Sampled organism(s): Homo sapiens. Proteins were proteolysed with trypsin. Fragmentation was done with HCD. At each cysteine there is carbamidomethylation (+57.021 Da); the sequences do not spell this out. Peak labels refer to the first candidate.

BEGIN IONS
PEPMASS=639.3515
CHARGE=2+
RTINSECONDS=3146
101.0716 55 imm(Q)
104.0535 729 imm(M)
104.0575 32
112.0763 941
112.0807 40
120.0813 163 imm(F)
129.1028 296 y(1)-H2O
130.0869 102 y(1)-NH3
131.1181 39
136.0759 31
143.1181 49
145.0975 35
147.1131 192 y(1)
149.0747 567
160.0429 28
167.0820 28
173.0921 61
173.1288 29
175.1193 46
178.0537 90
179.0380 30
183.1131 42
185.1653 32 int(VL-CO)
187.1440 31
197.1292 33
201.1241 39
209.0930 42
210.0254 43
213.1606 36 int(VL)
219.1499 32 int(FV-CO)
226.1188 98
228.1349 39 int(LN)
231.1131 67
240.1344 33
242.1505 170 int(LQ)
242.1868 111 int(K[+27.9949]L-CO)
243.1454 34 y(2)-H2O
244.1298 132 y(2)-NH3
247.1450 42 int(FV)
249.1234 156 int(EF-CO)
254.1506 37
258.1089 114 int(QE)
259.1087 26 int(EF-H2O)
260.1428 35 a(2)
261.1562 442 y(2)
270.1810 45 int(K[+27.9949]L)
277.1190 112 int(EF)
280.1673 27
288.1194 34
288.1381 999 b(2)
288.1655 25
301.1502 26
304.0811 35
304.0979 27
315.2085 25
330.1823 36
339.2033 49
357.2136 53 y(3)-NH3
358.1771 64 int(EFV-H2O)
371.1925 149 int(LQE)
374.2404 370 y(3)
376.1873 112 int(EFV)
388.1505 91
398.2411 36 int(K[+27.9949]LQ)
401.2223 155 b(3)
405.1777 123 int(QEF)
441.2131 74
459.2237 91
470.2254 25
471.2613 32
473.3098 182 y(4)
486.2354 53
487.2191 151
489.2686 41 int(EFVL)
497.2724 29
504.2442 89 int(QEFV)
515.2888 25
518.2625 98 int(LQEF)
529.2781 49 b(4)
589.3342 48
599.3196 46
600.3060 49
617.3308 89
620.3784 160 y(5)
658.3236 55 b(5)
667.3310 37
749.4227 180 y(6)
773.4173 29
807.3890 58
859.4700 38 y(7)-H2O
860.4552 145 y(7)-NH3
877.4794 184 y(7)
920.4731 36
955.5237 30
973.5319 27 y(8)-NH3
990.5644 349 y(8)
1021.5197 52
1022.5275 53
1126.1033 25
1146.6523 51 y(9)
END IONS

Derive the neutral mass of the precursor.
M = (m/z − 1.00728) × 2 = 1276.688 Da.

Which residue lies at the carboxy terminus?
Lysine, i.e. K.

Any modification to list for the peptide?
Yes. Modification(s): formylation on K2.

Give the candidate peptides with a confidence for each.
MK[+27.9949]LQEFVLNK - 0.90

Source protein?
Histone deacetylase 4 (HDAC4, P56524), residues 173 to 182.

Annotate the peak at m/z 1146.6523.
What appears at m/z 1146.6523 is y(9), namely the last 9 residues (KLQEFVLNK), charge 1+.